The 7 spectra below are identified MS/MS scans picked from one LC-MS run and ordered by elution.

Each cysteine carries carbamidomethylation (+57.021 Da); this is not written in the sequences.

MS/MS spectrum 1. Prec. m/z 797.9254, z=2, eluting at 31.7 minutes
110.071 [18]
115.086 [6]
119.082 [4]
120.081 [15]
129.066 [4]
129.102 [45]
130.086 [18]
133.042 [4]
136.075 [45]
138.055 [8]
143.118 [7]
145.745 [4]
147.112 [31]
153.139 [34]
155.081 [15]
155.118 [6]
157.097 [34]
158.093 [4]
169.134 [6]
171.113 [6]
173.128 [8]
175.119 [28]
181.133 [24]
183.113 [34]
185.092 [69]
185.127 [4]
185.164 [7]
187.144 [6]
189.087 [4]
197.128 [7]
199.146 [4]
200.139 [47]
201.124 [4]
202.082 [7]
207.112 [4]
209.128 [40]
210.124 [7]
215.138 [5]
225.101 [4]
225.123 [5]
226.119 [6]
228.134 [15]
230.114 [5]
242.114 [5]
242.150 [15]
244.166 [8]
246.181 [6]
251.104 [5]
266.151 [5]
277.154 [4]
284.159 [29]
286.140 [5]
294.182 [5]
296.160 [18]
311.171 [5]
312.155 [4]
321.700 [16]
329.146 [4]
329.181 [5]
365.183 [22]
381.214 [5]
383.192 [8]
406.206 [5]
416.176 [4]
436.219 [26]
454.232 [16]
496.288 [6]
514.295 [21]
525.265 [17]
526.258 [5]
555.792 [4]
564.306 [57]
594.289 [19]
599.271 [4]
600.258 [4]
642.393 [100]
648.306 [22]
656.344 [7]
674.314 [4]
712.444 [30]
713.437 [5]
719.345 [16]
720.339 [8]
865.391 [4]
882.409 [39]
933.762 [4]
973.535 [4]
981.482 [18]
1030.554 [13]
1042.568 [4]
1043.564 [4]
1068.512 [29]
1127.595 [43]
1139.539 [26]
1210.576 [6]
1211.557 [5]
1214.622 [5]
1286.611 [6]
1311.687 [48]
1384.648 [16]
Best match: SPVPSPGSSSPQLQVK (very strong, 99%)
Formula: C69H115N19O24
From protein: MICAL-like protein 1 (MICALL1, Q8N3F8)
Assignments: y1-H2O+ = 129.10, y1-NH3+ = 130.09, y1+ = 147.11, a2+ = 157.10, b2+ = 185.09, int. SPG = 242.11, y2+ = 246.18, b3-H2O+ = 266.15, b3+ = 284.16, int. PVP = 294.18, int. SPGS = 329.15, b4+ = 381.21, int. PGSSS = 416.18, y11-NH3++ = 555.79, y11++ = 564.31, y13++ = 656.34, y6+ = 712.44, b10-H2O+ = 865.39, y9+ = 973.54, y10+ = 1030.55, y11+ = 1127.60, y12+ = 1214.62, y13+ = 1311.69

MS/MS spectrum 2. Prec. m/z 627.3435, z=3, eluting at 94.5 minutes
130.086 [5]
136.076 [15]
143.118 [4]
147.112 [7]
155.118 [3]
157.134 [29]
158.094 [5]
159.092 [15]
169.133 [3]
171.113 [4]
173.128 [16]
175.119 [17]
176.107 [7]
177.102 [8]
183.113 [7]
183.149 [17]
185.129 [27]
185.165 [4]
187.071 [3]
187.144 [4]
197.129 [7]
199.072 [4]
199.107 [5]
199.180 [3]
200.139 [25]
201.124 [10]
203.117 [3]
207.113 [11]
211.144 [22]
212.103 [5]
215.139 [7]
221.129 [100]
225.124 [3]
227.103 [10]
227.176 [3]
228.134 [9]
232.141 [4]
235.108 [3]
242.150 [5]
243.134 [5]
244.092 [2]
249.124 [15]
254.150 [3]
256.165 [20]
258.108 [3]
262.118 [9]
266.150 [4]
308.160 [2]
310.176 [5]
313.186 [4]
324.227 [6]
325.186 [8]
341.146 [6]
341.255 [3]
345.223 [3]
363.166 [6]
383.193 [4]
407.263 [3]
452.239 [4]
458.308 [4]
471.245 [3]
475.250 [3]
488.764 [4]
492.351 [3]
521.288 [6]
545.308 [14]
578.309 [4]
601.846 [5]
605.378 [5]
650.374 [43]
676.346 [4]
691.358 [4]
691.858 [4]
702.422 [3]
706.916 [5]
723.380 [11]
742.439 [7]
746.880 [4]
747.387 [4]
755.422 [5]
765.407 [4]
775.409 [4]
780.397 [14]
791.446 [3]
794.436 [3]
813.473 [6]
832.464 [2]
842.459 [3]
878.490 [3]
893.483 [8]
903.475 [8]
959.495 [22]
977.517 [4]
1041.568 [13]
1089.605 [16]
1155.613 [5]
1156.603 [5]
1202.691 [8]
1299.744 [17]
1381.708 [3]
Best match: ILCHQLLVQVCDLLR (strong, 90%)
Formula: C82H142N24O22S2
From protein: FERM domain-containing protein 6 (FRMD6, Q96NE9)
Assignments: y1-NH3+ = 158.09, y1+ = 175.12, a2+ = 199.18, b2+ = 227.18, y7++ = 452.24, y5+ = 676.35, b6+ = 765.41, y6+ = 775.41, b7+ = 878.49, y7+ = 903.48

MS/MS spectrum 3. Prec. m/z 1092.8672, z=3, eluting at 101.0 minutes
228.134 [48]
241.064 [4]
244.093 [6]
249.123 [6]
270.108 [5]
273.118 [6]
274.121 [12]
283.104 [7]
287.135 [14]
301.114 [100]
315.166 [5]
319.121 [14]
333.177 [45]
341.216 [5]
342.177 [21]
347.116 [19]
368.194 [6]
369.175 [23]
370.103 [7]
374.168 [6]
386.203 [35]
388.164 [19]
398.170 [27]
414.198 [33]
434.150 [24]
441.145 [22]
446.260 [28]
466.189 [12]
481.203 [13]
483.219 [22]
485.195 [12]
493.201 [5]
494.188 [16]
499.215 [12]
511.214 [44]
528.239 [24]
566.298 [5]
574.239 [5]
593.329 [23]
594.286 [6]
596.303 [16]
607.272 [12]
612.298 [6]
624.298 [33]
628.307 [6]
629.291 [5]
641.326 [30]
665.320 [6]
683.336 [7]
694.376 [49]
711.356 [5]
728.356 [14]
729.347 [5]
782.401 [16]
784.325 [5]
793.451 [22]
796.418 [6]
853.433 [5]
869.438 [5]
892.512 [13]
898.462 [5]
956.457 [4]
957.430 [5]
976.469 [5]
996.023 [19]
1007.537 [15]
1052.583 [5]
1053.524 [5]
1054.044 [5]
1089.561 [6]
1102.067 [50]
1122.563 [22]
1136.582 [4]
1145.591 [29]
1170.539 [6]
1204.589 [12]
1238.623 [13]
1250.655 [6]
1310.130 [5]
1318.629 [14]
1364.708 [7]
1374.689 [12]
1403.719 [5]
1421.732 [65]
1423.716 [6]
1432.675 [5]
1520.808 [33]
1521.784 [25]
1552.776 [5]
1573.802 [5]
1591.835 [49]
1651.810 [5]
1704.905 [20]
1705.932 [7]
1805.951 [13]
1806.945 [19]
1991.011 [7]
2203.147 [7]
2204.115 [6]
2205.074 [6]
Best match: GENINICWSPDGQTIAVGNKDDVVTFIDAK (very strong, 99%)
Formula: C142H222N38O49S
From protein: THO complex subunit 3 (THOC3, Q96J01)
Assignments: int. NI = 228.13, int. EN = 244.09, int. TF = 249.12, int. PDG = 270.11, a3+ = 273.12, int. IC = 274.12, b3-H2O+ = 283.10, int. GQT = 287.14, b3+ = 301.11, y3-H2O+ = 315.17, int. CW-CO = 319.12, y3+ = 333.18, int. INI = 341.22, int. NIN = 342.18, int. CW = 347.12, a4+ = 386.20, int. NIC = 388.16, int. PDGQ = 398.17, b4+ = 414.20, int. CWS = 434.15, y4+ = 446.26, int. PDGQT = 499.22, b5-NH3+ = 511.21, b5+ = 528.24, y5+ = 593.33, int. PDGQTI = 612.30, b6-NH3+ = 624.30, b6+ = 641.33, y6+ = 694.38, y13++ = 711.36, b7-NH3+ = 784.33, y7+ = 793.45, y15++ = 796.42, y8+ = 892.51, y19++ = 996.02, y9+ = 1007.54, y20++ = 1053.52, y21++ = 1102.07, y10+ = 1122.56, y22-H2O++ = 1136.58, y22++ = 1145.59, y23++ = 1238.62, y11+ = 1250.66, y24-NH3++ = 1310.13, y24++ = 1318.63, y12+ = 1364.71, y13-H2O+ = 1403.72, y13+ = 1421.73, y14+ = 1520.81, y15-H2O+ = 1573.80, y15+ = 1591.84, y16+ = 1704.91, y17+ = 1805.95, y17+ M+1 = 1806.95, y19+ = 1991.01, y21+ = 2203.15

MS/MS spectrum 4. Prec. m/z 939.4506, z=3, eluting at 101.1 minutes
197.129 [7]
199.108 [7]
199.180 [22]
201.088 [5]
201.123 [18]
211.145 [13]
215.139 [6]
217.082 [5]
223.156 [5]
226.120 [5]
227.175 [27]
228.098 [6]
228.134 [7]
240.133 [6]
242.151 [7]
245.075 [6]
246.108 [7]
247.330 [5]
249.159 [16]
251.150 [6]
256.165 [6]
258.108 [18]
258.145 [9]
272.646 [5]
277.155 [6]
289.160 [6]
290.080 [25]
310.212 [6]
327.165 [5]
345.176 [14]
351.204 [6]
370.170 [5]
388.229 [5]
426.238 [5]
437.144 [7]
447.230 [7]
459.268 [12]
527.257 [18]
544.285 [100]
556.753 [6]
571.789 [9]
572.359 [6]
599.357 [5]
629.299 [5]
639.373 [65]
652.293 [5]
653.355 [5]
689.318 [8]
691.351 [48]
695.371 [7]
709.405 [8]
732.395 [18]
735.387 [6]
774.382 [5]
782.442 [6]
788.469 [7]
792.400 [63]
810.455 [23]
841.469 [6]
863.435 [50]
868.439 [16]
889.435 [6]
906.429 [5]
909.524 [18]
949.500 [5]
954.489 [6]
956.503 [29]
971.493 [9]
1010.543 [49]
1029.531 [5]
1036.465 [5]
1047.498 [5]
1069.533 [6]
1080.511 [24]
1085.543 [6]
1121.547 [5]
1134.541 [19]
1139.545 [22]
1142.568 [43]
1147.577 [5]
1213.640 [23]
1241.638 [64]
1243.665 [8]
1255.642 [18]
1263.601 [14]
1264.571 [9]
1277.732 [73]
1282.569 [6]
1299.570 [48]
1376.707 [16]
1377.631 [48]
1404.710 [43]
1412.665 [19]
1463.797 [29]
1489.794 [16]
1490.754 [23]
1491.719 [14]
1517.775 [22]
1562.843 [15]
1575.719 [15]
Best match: LSRLELEDEGVYICEFATFPTGNR (strong, 90%)
Formula: C124H190N32O41S
From protein: Nectin-1 (NECTIN1, Q15223)
Assignments: int. PT = 199.11, b2+ = 201.12, int. ED-CO = 217.08, int. ED = 245.08, int. YI-CO = 249.16, y5++ = 272.65, int. YI = 277.16, y2+ = 289.16, int. CE = 290.08, int. PTGN = 370.17, y4+ = 447.23, y5-NH3+ = 527.26, y5+ = 544.29, b10++ = 571.79, b5+ = 599.36, y6+ = 691.35, y7-H2O+ = 774.38, y7+ = 792.40, b7+ = 841.47, y8+ = 863.44, b8+ = 956.50, b9+ = 1085.54, y10-H2O+ = 1121.55, y10+ = 1139.55, b10+ = 1142.57, a11+ = 1213.64, b11+ = 1241.64, y11-NH3+ = 1282.57, y11+ = 1299.57, a12+ = 1376.71, b12+ = 1404.71, y12+ = 1412.67, a13+ = 1489.79, b13+ = 1517.78, y13+ = 1575.72

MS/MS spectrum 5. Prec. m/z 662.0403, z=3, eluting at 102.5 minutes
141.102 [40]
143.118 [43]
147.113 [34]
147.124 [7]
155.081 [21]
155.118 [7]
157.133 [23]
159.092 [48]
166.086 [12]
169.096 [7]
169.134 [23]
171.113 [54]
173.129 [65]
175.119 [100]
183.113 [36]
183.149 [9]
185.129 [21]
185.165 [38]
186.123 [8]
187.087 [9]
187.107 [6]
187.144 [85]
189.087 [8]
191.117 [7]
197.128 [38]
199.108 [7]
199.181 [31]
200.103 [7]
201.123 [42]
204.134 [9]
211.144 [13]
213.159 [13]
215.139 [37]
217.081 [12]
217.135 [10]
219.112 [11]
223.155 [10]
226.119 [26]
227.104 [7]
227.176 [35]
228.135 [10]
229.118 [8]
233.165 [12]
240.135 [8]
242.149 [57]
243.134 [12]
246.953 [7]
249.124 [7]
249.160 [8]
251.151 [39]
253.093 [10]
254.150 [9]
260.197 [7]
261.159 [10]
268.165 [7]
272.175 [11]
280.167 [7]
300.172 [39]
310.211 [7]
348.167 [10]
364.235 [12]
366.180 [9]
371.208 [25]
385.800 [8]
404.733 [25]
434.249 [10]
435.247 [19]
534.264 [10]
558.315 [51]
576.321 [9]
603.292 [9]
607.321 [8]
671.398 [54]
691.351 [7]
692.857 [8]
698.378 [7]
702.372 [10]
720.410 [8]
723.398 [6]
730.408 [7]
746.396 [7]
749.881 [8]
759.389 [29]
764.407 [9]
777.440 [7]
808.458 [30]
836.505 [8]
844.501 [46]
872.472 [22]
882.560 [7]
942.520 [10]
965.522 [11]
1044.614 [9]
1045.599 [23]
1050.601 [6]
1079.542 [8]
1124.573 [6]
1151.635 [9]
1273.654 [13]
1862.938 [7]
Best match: GLALHDILTEIHLFVHR (very strong, 99%)
Formula: C92H146N26O23
From protein: Replication factor C subunit 5 (RFC5, P40937)
Assignments: a2+ = 143.12, b2+ = 171.11, y1+ = 175.12, b3+ = 242.15, int. IHL = 364.24, int. LHD = 366.18, y6++ = 404.73, y4+ = 558.32, y9++ = 576.32, b6+ = 607.32, y5+ = 671.40, b7+ = 720.41, y6+ = 808.46, y9+ = 1151.64

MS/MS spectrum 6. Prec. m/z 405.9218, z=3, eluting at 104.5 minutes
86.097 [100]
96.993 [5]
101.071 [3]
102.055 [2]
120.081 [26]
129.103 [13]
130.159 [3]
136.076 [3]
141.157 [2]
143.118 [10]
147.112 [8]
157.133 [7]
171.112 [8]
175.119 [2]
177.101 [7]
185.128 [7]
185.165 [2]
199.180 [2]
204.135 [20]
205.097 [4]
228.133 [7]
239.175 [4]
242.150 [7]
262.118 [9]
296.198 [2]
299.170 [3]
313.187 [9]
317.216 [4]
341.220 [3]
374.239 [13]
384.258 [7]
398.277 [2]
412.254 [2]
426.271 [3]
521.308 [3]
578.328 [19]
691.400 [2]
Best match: VALAGLLGFGLGK (very strong, 99%)
Formula: C58H98N14O14
From protein: OCIA domain-containing protein 2 (OCIAD2, Q56VL3)
Assignments: imm(L/I) = 86.10, imm(F) = 120.08, y1-H2O+ = 129.10, a2+ = 143.12, y1+ = 147.11, int. AL-CO = 157.13, b2+ = 171.11, int. GF-CO = 177.10, int. AL = 185.13, y2+ = 204.14, int. GF = 205.10, int. GLG = 228.13, int. LAG = 242.15, int. GFG = 262.12, int. ALAG = 313.19, y3+ = 317.22, int. GLLG = 341.22, y4+ = 374.24, a5+ = 384.26, b5+ = 412.25, y5+ = 521.31, y6+ = 578.33

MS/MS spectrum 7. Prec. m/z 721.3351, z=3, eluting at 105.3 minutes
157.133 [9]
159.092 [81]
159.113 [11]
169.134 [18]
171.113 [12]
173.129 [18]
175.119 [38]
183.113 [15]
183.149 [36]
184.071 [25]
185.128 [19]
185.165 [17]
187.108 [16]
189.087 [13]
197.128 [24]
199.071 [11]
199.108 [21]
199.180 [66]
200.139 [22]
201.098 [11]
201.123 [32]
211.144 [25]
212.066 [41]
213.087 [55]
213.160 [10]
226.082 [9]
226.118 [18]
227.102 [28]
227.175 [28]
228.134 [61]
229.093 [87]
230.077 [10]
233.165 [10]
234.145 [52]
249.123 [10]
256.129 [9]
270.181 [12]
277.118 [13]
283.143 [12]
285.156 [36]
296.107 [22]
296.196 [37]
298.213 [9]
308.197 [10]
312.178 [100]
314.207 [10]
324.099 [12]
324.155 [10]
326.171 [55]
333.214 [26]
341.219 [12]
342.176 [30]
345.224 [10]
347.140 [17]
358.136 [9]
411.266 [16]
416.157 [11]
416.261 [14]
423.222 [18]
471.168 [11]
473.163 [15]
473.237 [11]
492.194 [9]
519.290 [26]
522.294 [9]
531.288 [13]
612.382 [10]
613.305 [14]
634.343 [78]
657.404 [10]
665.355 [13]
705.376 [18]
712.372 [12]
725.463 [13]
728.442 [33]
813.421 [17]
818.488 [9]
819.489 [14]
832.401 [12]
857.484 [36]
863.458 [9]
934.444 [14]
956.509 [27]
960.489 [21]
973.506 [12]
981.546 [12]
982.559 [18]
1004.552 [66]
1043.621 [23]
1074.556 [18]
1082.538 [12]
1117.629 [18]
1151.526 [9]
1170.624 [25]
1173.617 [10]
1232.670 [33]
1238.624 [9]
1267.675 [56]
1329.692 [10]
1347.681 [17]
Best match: LISVCYFESENDWWVSK (strong, 90%)
Formula: C100H140N22O30S
From protein: Actin-related protein 2/3 complex subunit 1A (ARPC1A, Q92747)
Assignments: imm(W) = 159.09, a2+ = 199.18, b2+ = 227.18, y2+ = 234.15, b3-H2O+ = 296.20, b3+ = 314.21, y3+ = 333.21, y4+ = 519.29, y5+ = 705.38, y7+ = 934.44

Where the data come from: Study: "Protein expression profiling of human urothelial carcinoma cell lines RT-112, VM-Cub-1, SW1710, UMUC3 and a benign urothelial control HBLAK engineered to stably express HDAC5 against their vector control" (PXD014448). The sample material stems from Homo sapiens. Conditions of this sample: strain: RT-112; material: cultured cells; genotype: empty vector control; health: urothelial carcinoma; medium: DMEM GlutaMAX with 10% fetal calf serum. enzyme=trypsin. MS instrument: Q Exactive | fragmentation: HCD.